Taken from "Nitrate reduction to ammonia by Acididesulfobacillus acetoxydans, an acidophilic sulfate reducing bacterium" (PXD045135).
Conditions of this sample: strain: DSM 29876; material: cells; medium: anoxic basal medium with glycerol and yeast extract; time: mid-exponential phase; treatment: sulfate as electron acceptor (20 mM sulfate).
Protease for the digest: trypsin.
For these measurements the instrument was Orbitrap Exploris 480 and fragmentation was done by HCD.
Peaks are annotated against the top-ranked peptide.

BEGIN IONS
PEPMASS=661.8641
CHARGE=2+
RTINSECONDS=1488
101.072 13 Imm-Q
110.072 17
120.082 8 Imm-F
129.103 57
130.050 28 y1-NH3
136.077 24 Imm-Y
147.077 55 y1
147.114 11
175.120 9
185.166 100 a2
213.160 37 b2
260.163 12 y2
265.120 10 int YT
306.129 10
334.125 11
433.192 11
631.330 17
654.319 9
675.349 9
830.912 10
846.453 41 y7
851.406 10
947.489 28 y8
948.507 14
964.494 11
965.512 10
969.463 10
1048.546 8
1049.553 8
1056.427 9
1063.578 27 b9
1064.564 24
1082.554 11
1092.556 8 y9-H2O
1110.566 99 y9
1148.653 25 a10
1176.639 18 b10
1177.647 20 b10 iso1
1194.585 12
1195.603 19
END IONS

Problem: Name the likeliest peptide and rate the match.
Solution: VIYTPRGEFIQ 99%

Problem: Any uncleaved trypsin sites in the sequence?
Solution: n = 1; after R6.

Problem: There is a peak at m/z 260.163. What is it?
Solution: That's y2 at m/z 260.163, in other words the last 2 residues (IQ), charge 1+.

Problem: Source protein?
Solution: Spore germination YpeB (DEACI_0389, A0A8S0WE16), residues 449 to 459.